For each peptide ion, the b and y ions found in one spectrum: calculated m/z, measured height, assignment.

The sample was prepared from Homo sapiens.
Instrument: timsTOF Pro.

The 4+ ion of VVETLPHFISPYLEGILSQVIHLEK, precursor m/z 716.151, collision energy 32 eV
m_z=276.155; y=20; id=y2
m_z=477.274; y=82; id=y8++
m_z=518.795; y=93; id=b9++
m_z=526.298; y=62; id=y4
m_z=562.311; y=90; id=b10++
m_z=618.869; y=87; id=y11++
m_z=639.382; y=67; id=y5
m_z=683.390; y=100; id=y12++
m_z=692.369; y=98; id=b12++
m_z=738.451; y=24; id=y6
m_z=739.932; y=66; id=y13++
m_z=866.509; y=59; id=y7
m_z=953.541; y=63; id=y8
m_z=1066.625; y=62; id=y9

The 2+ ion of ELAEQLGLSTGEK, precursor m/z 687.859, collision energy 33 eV
m_z=243.134; y=25; id=b2
m_z=276.155; y=11; id=y2
m_z=314.171; y=16; id=b3
m_z=333.177; y=13; id=y3
m_z=434.225; y=16; id=y4
m_z=443.214; y=16; id=b4
m_z=521.257; y=36; id=y5
m_z=571.272; y=10; id=b5
m_z=634.341; y=24; id=y6
m_z=684.356; y=19; id=b6
m_z=691.362; y=100; id=y7
m_z=741.378; y=9; id=b7
m_z=804.446; y=32; id=y8
m_z=854.462; y=5; id=b8
m_z=932.505; y=14; id=y9
m_z=941.494; y=6; id=b9
m_z=1042.542; y=3; id=b10
m_z=1061.547; y=18; id=y10
m_z=1099.563; y=9; id=b11
m_z=1132.584; y=8; id=y11

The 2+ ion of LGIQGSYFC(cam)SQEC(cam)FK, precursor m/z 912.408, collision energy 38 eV
m_z=284.197; y=66; id=b3
m_z=294.181; y=29; id=y2
m_z=412.255; y=97; id=b4
m_z=454.212; y=99; id=y3
m_z=469.277; y=82; id=b5
m_z=556.309; y=58; id=b6
m_z=583.254; y=43; id=y4
m_z=711.313; y=44; id=y5
m_z=719.372; y=70; id=b7
m_z=798.345; y=67; id=y6
m_z=866.441; y=68; id=b8
m_z=958.376; y=100; id=y7
m_z=1026.471; y=32; id=b9
m_z=1105.444; y=24; id=y8
m_z=1113.503; y=31; id=b10
m_z=1268.507; y=74; id=y9
m_z=1355.539; y=76; id=y10
m_z=1370.604; y=36; id=b12
m_z=1412.561; y=25; id=y11

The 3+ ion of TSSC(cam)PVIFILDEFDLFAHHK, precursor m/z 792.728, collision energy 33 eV
m_z=421.231; y=87; id=y3
m_z=436.150; y=100; id=b4
m_z=492.268; y=43; id=y4
m_z=632.271; y=63; id=b6
m_z=639.336; y=75; id=y5
m_z=686.338; y=81; id=y11++
m_z=745.355; y=46; id=b7
m_z=752.420; y=52; id=y6
m_z=816.414; y=90; id=y13++
m_z=867.447; y=46; id=y7
m_z=872.956; y=93; id=y14++
m_z=971.017; y=63; id=y16++
m_z=1051.032; y=63; id=y17++
m_z=1094.548; y=84; id=y18++
m_z=1138.064; y=60; id=y19++
m_z=1258.585; y=31; id=y10
m_z=1371.669; y=37; id=y11

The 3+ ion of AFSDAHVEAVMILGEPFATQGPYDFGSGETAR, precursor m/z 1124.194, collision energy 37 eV
m_z=347.204; y=59; id=y3
m_z=629.268; y=46; id=b6
m_z=636.308; y=100; id=b12++
m_z=677.321; y=44; id=y7
m_z=824.390; y=50; id=y8
m_z=900.913; y=16; id=y17++
m_z=939.417; y=90; id=y9
m_z=1256.554; y=39; id=y12

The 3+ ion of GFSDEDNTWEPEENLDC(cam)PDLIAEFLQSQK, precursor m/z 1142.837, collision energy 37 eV
m_z=362.203; y=23; id=y3
m_z=407.156; y=64; id=b4
m_z=490.262; y=41; id=y4
m_z=532.293; y=61; id=y9++
m_z=603.346; y=19; id=y5
m_z=651.226; y=55; id=b6
m_z=694.875; y=42; id=y12++
m_z=750.414; y=39; id=y6
m_z=765.269; y=41; id=b7
m_z=774.890; y=47; id=y13++
m_z=832.403; y=46; id=y14++
m_z=866.316; y=23; id=b8
m_z=879.457; y=42; id=y7
m_z=945.967; y=24; id=y16++
m_z=950.494; y=100; id=y8
m_z=1010.488; y=48; id=y17++
m_z=1052.396; y=33; id=b9
m_z=1063.578; y=14; id=y9
m_z=1123.536; y=42; id=y19++
m_z=1176.662; y=35; id=y10
m_z=1181.438; y=33; id=b10
m_z=1188.057; y=30; id=y20++
m_z=1388.742; y=18; id=y12
m_z=1407.534; y=4; id=b12

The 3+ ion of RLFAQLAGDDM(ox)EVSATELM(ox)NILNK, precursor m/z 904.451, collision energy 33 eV
m_z=374.240; y=69; id=y3
m_z=601.367; y=95; id=y5
m_z=616.357; y=29; id=b5
m_z=625.326; y=100; id=y11++
m_z=682.319; y=62; id=b12++
m_z=729.441; y=60; id=b6
m_z=731.853; y=8; id=b13++
m_z=748.402; y=52; id=y6
m_z=800.478; y=57; id=b7
m_z=861.486; y=73; id=y7
m_z=925.933; y=79; id=b17++
m_z=1091.577; y=57; id=y9
m_z=1226.098; y=7; id=b22++

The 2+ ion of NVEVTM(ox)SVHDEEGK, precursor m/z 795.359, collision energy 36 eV
m_z=343.161; y=100; id=b3
m_z=577.246; y=48; id=y5
m_z=714.305; y=22; id=y6
m_z=813.374; y=40; id=y7
m_z=900.406; y=66; id=y8
m_z=1148.489; y=75; id=y10
m_z=1257.542; y=53; id=b11
m_z=1376.600; y=17; id=y12

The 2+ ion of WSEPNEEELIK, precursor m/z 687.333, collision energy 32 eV
m_z=260.197; y=32; id=y2
m_z=274.119; y=28; id=b2
m_z=373.281; y=16; id=y3
m_z=403.161; y=44; id=b3
m_z=500.214; y=8; id=b4
m_z=502.324; y=26; id=y4
m_z=614.257; y=8; id=b5
m_z=631.366; y=27; id=y5
m_z=743.299; y=11; id=b6
m_z=760.409; y=22; id=y6
m_z=872.342; y=12; id=b7
m_z=874.452; y=19; id=y7
m_z=971.504; y=100; id=y8
m_z=1001.385; y=15; id=b8
m_z=1100.547; y=14; id=y9
m_z=1114.469; y=15; id=b9
m_z=1187.579; y=27; id=y10
m_z=1227.553; y=11; id=b10

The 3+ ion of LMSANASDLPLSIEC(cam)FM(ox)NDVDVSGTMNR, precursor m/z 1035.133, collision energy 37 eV
m_z=403.201; y=80; id=b4
m_z=578.271; y=56; id=y5
m_z=588.281; y=66; id=b6
m_z=604.272; y=35; id=y11++
m_z=665.304; y=47; id=y6
m_z=675.313; y=30; id=b7
m_z=764.372; y=64; id=y7
m_z=790.340; y=26; id=b8
m_z=879.399; y=59; id=y8
m_z=895.861; y=54; id=y15++
m_z=903.424; y=16; id=b9
m_z=952.403; y=77; id=y16++
m_z=1093.494; y=45; id=y10
m_z=1100.987; y=100; id=y19++
m_z=1113.561; y=27; id=b11
m_z=1207.537; y=35; id=y11

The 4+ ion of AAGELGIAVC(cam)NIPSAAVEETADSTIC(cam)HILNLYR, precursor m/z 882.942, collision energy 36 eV
m_z=329.146; y=86; id=b4
m_z=612.335; y=72; id=b7
m_z=683.372; y=100; id=b8
m_z=695.369; y=83; id=y11++
m_z=942.471; y=34; id=b10
m_z=1053.020; y=49; id=y18++
m_z=1056.514; y=56; id=b11
m_z=1169.598; y=19; id=b12

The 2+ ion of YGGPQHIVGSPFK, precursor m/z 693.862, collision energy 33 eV
m_z=221.092; y=54; id=b2
m_z=278.114; y=49; id=b3
m_z=294.181; y=35; id=y2
m_z=375.166; y=44; id=b4
m_z=391.234; y=38; id=y3
m_z=478.266; y=50; id=y4
m_z=503.225; y=22; id=b5
m_z=535.287; y=100; id=y5
m_z=634.356; y=48; id=y6
m_z=640.284; y=57; id=b6
m_z=747.440; y=93; id=y7
m_z=753.368; y=33; id=b7
m_z=852.436; y=47; id=b8
m_z=884.499; y=30; id=y8
m_z=909.458; y=28; id=b9
m_z=996.490; y=57; id=b10
m_z=1012.557; y=34; id=y9
m_z=1109.610; y=9; id=y10
m_z=1223.653; y=8; id=y12
m_z=1240.611; y=15; id=b12

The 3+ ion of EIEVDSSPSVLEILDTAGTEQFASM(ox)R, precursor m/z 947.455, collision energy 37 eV
m_z=243.134; y=41; id=b2
m_z=322.154; y=49; id=y2
m_z=372.177; y=60; id=b3
m_z=409.186; y=15; id=y3
m_z=471.245; y=61; id=b4
m_z=480.223; y=31; id=y4
m_z=521.735; y=44; id=y9++
m_z=557.253; y=52; id=y10++
m_z=586.272; y=47; id=b5
m_z=607.777; y=75; id=y11++
m_z=627.292; y=83; id=y5
m_z=673.304; y=34; id=b6
m_z=721.833; y=32; id=y13++
m_z=755.350; y=26; id=y6
m_z=760.336; y=48; id=b7
m_z=778.375; y=65; id=y14++
m_z=884.393; y=48; id=y7
m_z=944.421; y=27; id=b9
m_z=985.441; y=67; id=y8
m_z=1041.015; y=100; id=y19++
m_z=1042.462; y=11; id=y9
m_z=1084.531; y=37; id=y20++
m_z=1113.499; y=40; id=y10
m_z=1185.560; y=36; id=y22++
m_z=1214.547; y=40; id=y11
m_z=1235.094; y=55; id=y23++
m_z=1285.616; y=11; id=b12
m_z=1329.574; y=28; id=y12
m_z=1398.700; y=26; id=b13
m_z=1442.658; y=28; id=y13

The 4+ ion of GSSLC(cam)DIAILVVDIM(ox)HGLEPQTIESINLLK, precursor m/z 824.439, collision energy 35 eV
m_z=373.281; y=40; id=y3
m_z=505.208; y=60; id=b5
m_z=620.234; y=31; id=b6
m_z=628.366; y=100; id=y11++
m_z=687.440; y=56; id=y6
m_z=733.319; y=20; id=b7
m_z=804.356; y=92; id=b8
m_z=816.483; y=33; id=y7
m_z=846.470; y=25; id=y15++
m_z=917.440; y=23; id=b9
m_z=929.567; y=25; id=y8
m_z=1030.524; y=31; id=b10
m_z=1030.614; y=26; id=y9
m_z=1129.592; y=23; id=b11
m_z=1133.112; y=41; id=y20++